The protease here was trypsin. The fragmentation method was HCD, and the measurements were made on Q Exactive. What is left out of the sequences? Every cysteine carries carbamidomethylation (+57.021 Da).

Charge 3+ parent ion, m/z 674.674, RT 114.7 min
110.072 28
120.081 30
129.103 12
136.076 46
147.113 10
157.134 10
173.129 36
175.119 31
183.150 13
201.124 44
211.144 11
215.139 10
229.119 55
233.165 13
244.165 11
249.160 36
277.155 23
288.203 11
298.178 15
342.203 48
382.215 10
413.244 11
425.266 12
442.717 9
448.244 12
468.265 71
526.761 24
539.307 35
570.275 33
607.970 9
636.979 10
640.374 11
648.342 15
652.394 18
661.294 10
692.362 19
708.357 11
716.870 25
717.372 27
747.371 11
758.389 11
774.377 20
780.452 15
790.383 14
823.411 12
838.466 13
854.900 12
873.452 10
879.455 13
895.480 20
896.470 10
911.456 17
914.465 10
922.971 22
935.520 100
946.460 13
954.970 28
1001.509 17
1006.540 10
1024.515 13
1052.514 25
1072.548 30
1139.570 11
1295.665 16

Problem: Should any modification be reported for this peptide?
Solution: Yes. Modification(s): oxidation on M5.

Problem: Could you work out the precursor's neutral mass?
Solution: 2021.000 Da, found by subtracting 1.00728 from the m/z and multiplying the difference by 3.

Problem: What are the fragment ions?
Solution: 175.119 = y1 +R; 288.203 = y2 +L; 425.266 = y3 +H; 539.307 = y4 +N; 652.394 = y5 +L; 780.452 = y6 +Q; 895.480 = y7 +D; 448.244 = y7(2+); 1024.515 = y8 +E; 1295.665 = y11 +GTL; 648.342 = y11(2+); 716.870 = y12(2+) +H; 790.383 = y13(2+) +M(+15.99); 854.900 = y14(2+) +E; 570.275 = y14(3+); 911.456 = y15(2+) +I; 607.970 = y15(3+); 954.970 = y16(2+) +S; 636.979 = y16(3+); 201.124 = b2 +IS; 382.215 = y6-17(2+); 708.357 = y12-17(2+); 758.389 = y13-64(2+); 879.455 = y15-64(2+); 922.971 = y16-64(2+); 946.460 = y16-17(2+); 173.129 = a2; 110.072 = immonium H; 717.372 = y12(2+) 13C

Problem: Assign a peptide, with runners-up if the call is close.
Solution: ISIEM(+15.99)HGTLEDQLNHLR
ID confidence: very high